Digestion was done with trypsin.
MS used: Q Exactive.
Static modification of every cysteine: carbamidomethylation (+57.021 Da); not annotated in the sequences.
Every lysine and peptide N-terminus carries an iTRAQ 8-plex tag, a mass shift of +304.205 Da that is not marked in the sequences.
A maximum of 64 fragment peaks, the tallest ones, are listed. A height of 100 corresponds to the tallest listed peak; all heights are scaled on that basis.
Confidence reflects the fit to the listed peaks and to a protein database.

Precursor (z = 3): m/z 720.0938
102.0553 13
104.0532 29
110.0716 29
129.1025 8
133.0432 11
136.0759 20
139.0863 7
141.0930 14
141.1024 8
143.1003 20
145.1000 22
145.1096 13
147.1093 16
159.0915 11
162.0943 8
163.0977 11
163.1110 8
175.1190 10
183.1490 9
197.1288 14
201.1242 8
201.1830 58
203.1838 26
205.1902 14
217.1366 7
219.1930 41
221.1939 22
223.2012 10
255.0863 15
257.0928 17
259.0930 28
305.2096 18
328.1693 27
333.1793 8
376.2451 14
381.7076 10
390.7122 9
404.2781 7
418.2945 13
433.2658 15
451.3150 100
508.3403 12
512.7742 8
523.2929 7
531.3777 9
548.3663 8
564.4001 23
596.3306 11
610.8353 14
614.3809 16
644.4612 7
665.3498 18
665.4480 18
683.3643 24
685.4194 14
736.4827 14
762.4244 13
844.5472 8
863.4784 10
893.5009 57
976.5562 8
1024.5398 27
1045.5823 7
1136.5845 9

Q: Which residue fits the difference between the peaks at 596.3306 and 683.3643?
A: The separation is 87.0337, consistent with serine (S) at residue mass 87.0320.

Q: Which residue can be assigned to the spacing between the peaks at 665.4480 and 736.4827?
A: Between the peaks lies a gap of 71.0347, matching alanine (A), for which the residue mass is 71.0371.

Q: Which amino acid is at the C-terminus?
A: Lysine (K)

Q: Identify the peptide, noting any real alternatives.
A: AGYSPIMLTALATLK
Confidence in the match: 0.99

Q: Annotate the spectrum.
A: immonium M at 104.05, immonium Y at 136.08, tag ion at 305.21, b1 at 376.25, b2 at 433.27, y1 at 451.32, y2 at 564.40, b3 at 596.33, b4-H2O at 665.35, y3 at 665.45, b4 at 683.36, y4 at 736.48, b6 at 893.50, b7 at 1024.54

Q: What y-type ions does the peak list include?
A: y1, y2, y3 and y4.

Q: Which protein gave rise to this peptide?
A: KN motif and ankyrin repeat domain-containing protein 2 (KANK2, Q63ZY3), residues 700 to 714.

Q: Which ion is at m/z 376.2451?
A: Peak at m/z 376.2451, assigned b1: the first residue (A), charge 1+.

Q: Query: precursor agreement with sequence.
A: The theoretical m/z is 720.0970, which gives an error of -4.5 ppm.